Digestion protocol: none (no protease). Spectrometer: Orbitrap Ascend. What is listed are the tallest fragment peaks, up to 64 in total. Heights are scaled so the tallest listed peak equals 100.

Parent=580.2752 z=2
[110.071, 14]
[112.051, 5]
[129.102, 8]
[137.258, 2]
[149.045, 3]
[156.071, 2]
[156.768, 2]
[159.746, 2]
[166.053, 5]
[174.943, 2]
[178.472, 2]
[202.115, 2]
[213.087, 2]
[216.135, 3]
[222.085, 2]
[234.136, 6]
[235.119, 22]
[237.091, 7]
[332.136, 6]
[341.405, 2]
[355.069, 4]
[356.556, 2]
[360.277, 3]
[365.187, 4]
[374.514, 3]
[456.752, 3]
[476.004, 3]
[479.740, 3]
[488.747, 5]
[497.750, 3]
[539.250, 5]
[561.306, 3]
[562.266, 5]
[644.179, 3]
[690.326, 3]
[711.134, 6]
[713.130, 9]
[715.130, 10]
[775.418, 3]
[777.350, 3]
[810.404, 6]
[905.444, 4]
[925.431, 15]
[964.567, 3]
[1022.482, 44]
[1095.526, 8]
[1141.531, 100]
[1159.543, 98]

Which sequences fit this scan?
1. HPDTGISSKAM(ox) - confident

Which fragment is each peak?
166.053  y1
237.091  y2
365.187  y3
539.250  y5
810.404  y8
925.431  y9
1022.482  y10
235.119  b2
497.750  b10 2+
332.136  b3-H2O
690.326  b7-H2O
777.350  b8-H2O
905.444  b9-H2O
488.747  b10-H2O 2+
1159.543  precursor
110.071  immonium H

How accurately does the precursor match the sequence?
m/z (calc) = 580.2742; error = +1.7 ppm.